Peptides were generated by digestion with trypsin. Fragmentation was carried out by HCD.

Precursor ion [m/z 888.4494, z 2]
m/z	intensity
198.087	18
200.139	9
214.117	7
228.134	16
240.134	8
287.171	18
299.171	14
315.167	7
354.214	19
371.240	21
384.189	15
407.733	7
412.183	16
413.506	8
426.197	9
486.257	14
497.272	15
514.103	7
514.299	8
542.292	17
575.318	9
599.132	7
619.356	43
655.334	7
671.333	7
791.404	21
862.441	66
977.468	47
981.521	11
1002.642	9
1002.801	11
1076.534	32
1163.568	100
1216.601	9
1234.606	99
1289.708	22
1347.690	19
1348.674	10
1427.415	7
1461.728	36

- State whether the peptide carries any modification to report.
  No, none.

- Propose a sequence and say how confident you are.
  * ASGVNLASVDAGDFTPVR (99%)

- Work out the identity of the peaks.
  {"y3": 371.240, "y5": 619.356, "y7": 791.404, "y8": 862.441, "y9": 977.468, "y10": 1076.534, "y11": 1163.568, "y12": 1234.606, "y13": 1347.690, "y14": 1461.728, "b4": 315.167, "b6": 542.292, "y3-NH3": 354.214, "y12-H2O": 1216.601, "b3-H2O": 198.087, "b5-NH3": 412.183, "a4": 287.171, "a6": 514.299, "int(NL-CO)": 200.139, "int(VN)": 214.117, "int(NL)": 228.134, "int(NLA)": 299.171}